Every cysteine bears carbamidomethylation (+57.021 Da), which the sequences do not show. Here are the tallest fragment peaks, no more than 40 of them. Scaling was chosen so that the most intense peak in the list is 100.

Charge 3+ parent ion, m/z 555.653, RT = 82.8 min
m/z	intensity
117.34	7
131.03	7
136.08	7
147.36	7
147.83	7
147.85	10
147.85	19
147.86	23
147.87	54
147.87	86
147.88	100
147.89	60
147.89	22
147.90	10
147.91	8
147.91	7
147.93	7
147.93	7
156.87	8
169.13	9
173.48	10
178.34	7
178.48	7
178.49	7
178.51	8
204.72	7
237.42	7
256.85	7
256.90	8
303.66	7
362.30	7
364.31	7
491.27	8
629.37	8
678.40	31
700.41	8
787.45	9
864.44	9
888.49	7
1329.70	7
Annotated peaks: 629.37 = y5 | 678.40 = b7 | 700.41 = y6 | 787.45 = y7 | 888.49 = y8
Potential peptides:
  VHIVTGAVTSAQNIVR (0.90)
Modified residues: none
Calculated monoisotopic mass: 1663.9370 Da
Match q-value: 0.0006
Protein's organism: Nitratidesulfovibrio vulgaris
Stretches of unproven order: V1-A7, Q12-R16

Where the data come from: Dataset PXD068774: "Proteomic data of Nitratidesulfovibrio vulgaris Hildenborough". The analysed material came from Nitratidesulfovibrio vulgaris str. Hildenborough. The study examines how the sulfonamide antibiotic sulfamethoxazole (SMX) affects the physiology and proteome of the sulfate-reducing bacterium Nitratidesulfovibrio vulgaris Hildenborough, which transforms SMX anaerobically. Triplicate cultures grown on hydrogen plus acetate with sulfate, with or without 100 µM SMX, and SMX cultures grown with lactate and sulfate were harvested in stationary phase for label-free shotgun proteomics. Sample details: strain: Hildenborough DSM 644; material: whole cell pellet; treatment: no sulfamethoxazole; dose: 0 µM; medium: hydrogen, acetate, sulfate; time: day 31, late stationary phase; extract: tryptic digest of crude extract. Digestion of the proteins employed trypsin. Instrument: Orbitrap Fusion; fragmentation: HCD.